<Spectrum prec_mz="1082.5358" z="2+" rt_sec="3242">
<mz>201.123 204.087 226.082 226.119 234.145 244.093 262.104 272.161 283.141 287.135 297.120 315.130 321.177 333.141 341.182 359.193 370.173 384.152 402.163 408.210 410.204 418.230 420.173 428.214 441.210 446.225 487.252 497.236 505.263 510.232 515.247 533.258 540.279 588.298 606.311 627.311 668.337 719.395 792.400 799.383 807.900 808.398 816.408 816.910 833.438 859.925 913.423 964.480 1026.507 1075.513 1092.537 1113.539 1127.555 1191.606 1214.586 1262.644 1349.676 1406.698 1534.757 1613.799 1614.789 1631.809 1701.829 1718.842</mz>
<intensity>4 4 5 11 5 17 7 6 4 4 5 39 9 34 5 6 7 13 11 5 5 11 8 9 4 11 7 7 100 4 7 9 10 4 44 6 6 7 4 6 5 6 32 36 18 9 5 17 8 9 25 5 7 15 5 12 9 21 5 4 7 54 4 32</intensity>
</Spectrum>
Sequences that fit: {"SSSAISPQGSAVQMNITPSSSK": 0.99}
Modified residues: none; Molecular formula: C88H150N26O35S; Monoisotopic mass: 2163.0478 Da; Mass error: +4.3 ppm; Cleavages seen: 18 of 21
Ions assigned:
ion	m/z
y5	505.26
y16	1631.81
y6	606.31
b4-H2O	315.13
y16(2+)+i	816.91
b4	333.14
y16(2+)	816.41
y17	1718.84
y10	1092.54
y14	1406.70
y8	833.44
b3-H2O	244.09
y9	964.48
y11	1191.61
y12	1262.64
a5	418.23
b5	446.23
int PQ	226.12
int PQGSAV	540.28
y13	1349.68
y17(2+)	859.93
y10-NH3	1075.51
y3	321.18
b5-H2O	428.21
b6	533.26
y7	719.40
y5-H2O	487.25
int SPQG	370.17
b3	262.10
y16-NH3	1614.79
b6-H2O	515.25
int SAI	272.16
int SSAI	359.19
y16-NH3(2+)+i	808.40
y2	234.15
y16-NH3(2+)	807.90
y15	1534.76
y4	408.21
int PQG	283.14
int IS	201.12
y17-NH3	1701.83
y16-H2O	1613.80
y6-H2O	588.30
int PQGSA	441.21

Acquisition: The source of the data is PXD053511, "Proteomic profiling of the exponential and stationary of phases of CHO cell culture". The sample analysed here came from Cricetulus griseus. Conditions of this sample: strain: CHO-K1GS (non-antibody producing); material: cell pellet; medium: CD FortiCHO with 4 mM L-glutamine; treatment: cycloheximide before harvest; dose: 100 µg/ml for 5 min; time: 96 h (exponential phase). Proteins were proteolysed with trypsin. Instrument: Orbitrap Eclipse, HCD.